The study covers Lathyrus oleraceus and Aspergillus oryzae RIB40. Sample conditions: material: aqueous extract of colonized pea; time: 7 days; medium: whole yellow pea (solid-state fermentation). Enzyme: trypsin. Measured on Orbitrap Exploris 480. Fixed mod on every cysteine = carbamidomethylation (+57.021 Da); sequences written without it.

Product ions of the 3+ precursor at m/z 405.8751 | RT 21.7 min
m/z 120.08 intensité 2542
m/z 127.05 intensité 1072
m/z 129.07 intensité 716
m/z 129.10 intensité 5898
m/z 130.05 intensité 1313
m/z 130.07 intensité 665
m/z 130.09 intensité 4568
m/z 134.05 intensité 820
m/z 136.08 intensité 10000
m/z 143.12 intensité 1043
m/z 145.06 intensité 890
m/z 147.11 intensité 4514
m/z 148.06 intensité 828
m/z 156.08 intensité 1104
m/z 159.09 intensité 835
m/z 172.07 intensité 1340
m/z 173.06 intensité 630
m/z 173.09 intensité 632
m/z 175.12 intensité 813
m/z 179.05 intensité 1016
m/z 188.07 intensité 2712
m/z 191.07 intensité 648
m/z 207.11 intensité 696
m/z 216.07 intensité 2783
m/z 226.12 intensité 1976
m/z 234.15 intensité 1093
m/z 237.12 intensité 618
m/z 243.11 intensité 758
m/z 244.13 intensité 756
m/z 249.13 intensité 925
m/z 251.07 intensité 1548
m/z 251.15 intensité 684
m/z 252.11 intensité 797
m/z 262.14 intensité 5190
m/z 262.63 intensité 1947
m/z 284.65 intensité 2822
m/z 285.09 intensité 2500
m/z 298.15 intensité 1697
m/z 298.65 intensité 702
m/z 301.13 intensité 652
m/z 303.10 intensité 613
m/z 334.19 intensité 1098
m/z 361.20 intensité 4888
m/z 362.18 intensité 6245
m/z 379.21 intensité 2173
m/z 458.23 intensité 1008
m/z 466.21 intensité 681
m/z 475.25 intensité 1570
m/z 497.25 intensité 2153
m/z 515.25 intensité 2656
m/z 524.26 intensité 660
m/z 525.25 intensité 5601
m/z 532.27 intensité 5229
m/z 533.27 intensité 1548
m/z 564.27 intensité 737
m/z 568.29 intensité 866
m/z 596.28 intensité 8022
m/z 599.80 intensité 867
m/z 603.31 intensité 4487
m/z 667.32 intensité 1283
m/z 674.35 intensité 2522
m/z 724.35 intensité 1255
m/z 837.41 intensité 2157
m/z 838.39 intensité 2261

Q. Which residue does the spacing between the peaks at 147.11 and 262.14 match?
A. They sit 115.03 apart, and that matches aspartate (D) (residue mass 115.03).

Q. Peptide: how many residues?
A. Peptide length = 11 residues.

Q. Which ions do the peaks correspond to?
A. 147.11: y1 +K, 262.14: y2 +D, 475.25: y4 +NV, 532.27: y5 +G, 603.31: y6 +A, 674.35: y7 +A, 837.41: y8 +Y, 379.21: b3 +QLH, 129.10: y1-H2O, 130.09: y1-NH3, 244.13: y2-H2O, 458.23: y4-NH3, 515.25: y5-NH3, 362.18: b3-NH3, 524.26: b4-H2O, 525.25: b4-NH3, 262.63: b4-H2O^2, 596.28: b5-NH3, 298.15: b5-H2O^2, 298.65: b5-NH3^2, 667.32: b6-NH3, 724.35: b7-NH3, 838.39: b8-NH3, 129.07: internal-AG, 172.07: internal-GN, 243.11: internal-AGN, 251.15: internal-LH, 301.13: internal-HY, 136.08: imm Y

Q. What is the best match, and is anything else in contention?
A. QLHYAAGNVDK, 99%

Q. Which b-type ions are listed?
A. b3.